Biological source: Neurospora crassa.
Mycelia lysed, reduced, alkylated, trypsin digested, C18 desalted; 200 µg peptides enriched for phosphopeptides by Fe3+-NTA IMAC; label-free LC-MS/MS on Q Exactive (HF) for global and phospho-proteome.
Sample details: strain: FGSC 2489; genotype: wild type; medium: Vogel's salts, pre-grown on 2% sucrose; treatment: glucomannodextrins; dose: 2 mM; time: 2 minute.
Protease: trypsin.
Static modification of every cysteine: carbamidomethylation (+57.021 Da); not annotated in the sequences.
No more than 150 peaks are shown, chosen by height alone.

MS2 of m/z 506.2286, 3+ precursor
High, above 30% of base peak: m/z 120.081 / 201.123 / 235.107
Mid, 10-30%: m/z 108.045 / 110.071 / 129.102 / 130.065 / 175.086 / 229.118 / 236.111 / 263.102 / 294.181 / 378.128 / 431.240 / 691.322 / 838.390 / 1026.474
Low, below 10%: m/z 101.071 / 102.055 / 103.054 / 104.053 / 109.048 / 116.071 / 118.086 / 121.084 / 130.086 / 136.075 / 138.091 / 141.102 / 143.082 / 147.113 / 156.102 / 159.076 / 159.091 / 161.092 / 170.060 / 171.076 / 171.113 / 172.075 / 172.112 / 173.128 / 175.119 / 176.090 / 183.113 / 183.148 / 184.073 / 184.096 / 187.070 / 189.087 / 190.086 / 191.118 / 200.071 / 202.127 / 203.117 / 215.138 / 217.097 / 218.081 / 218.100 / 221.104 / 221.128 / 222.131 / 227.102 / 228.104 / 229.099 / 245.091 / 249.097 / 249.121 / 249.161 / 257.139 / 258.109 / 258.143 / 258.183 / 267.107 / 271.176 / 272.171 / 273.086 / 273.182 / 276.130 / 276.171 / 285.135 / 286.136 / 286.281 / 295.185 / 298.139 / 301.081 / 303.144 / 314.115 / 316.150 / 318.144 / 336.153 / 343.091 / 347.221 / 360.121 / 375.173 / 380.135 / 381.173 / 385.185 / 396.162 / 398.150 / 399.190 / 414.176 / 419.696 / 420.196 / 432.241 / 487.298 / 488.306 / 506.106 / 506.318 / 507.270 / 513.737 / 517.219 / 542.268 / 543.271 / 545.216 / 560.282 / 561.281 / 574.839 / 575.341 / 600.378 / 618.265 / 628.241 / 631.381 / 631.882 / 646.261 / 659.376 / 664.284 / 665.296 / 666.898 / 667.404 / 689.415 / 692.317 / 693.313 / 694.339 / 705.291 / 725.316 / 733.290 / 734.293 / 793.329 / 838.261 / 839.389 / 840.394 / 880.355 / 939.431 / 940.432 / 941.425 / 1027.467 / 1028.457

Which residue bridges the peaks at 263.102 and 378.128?
The spacing of 115.026 matches aspartate (D), whose residue mass is 115.027.

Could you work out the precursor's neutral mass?
It comes to 1515.664 Da, via (m/z − 1.00728) × 3.

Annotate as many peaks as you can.
- a2, 235.107
- imm F, 120.081
- internal LS, 201.123
- imm H, 110.071
- y3, 431.240
- y5, 691.322
- y6, 838.390
- a2 13C, 236.111
- internal DL, 229.118
- b2, 263.102
- y2, 294.181
- y1-H2O, 129.102
- b3, 378.128
- y8, 1026.474
- internal HF, 285.135
- y4, 560.282
- internal TF-CO, 221.128
- internal MEH, 398.150
- y1, 147.113
- y7, 939.431
- y6 13C, 839.389
- y11-H2O^2+, 692.317
- internal EH, 267.107
- internal LS 13C, 202.127
- internal FMEH, 545.216
- imm F 13C, 121.084
- internal ST-CO, 161.092
- internal LS-H2O, 183.113
- y1-NH3, 130.086
- y7 13C, 940.432
- internal ST, 189.087
- internal EHF, 414.176
- internal HF-CO, 257.139
- y3 13C, 432.241
- imm M, 104.053
- internal EH-H2O, 249.097
- internal LS-CO, 173.128
- y4-H2O, 542.268
- internal DLS-H2O, 298.139
- internal STF-H2O, 318.144
- b2-H2O, 245.091
- internal ST-H2O, 171.076
- y4 13C, 561.281
- internal TF, 249.121
- y6 13C2, 840.394
- y6^2+, 419.696
- y6^2+ 13C, 420.196
- internal DLS, 316.150
- internal MEH-H2O, 380.135
- internal HF-CO 13C, 258.143
- internal HF 13C, 286.136
- y8^2+, 513.737
- imm E, 102.055
- b3-H2O, 360.121
- y4-H2O 13C, 543.271
- internal STF, 336.153
- internal TF-CO 13C, 222.131
- y2 13C, 295.185
- y2-H2O, 276.171

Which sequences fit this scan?
DFDLSTFMEHFK - secure, 99%

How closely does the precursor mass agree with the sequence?
The m/z calculates to 506.2307, so the error is -4.2 ppm.

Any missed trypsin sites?
Zero.

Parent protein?
General negative regulator of transcription subunit 1 (NCU04766, Q7S687), residues 67 to 78.